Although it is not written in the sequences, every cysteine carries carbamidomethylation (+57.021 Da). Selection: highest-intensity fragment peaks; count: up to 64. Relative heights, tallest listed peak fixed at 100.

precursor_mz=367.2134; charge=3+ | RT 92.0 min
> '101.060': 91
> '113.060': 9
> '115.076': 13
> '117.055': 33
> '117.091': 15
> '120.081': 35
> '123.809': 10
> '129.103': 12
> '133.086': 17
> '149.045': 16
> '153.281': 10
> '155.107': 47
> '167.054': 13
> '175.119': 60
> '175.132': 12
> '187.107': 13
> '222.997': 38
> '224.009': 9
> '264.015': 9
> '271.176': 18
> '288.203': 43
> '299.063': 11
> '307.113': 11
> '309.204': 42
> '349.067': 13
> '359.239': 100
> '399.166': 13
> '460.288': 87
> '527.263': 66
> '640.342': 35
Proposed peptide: KPWDITALR
Confidence: high
PTMs: none
Calculated mass: 1098.6186 Da
Mass error: -0.2 ppm
Intensity explained: 47%
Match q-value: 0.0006
Observed mass: 1098.618 Da
Order taken from the database: K1-D4
Ions assigned:
175.119  y(1)
271.176  y(2)-NH3
288.203  y(2)
359.239  y(3)
399.166  int(PWD)
460.288  y(4)
527.263  b(4)
640.342  b(5)

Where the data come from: Digestion: trypsin. Data were collected with HCD fragmentation on Q Exactive HF.